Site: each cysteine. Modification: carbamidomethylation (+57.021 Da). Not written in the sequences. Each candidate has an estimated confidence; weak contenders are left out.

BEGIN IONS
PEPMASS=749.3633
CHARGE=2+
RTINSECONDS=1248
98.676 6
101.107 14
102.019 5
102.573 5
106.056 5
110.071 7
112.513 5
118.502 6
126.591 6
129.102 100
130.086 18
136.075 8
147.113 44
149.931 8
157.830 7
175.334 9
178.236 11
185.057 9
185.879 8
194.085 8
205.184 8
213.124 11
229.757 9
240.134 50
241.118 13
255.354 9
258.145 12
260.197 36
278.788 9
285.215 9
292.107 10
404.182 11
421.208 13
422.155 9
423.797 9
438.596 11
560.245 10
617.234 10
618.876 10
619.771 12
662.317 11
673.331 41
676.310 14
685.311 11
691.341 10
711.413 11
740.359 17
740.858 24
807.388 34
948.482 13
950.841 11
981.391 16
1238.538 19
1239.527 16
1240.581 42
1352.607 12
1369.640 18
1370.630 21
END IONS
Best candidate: KEYEEKW[Oxidation]NDLK
Probability correct: 70%
Alternative assignments: none
Neutral mass: 1496.712 Da
What each peak is: a1 (101.107), y1-H2O (129.102), y1-NH3 (130.086), imm(Y) (136.075), y1 (147.113), b2-H2O (240.134), b2-NH3 (241.118), b2 (258.145), y2 (260.197), b3-NH3 (404.182), b3 (421.208), internal EYE (422.155), internal KW[Oxidation]ND (560.245), b9++ (619.771), y5-H2O (673.331), b10++ (676.310), y10++ (685.311), y5 (691.341), precursor-H2O++ (740.359), precursor-NH3++ (740.858), b6 (807.388), y7 (948.482), b9 (1238.538), y9 (1240.581), y10-NH3 (1352.607), y10 (1369.640)

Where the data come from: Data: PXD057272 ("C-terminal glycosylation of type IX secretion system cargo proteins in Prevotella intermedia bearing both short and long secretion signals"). Sample organism: Prevotella intermedia ATCC 25611 = DSM 20706. The sample: strain: ATCC 25611; medium: brain-heart infusion and tryptic soy broth with hemin, vitamin K and cysteine; time: 24 h growth. The proteins had been digested by trypsin. Spectra were acquired on Orbitrap Fusion Lumos.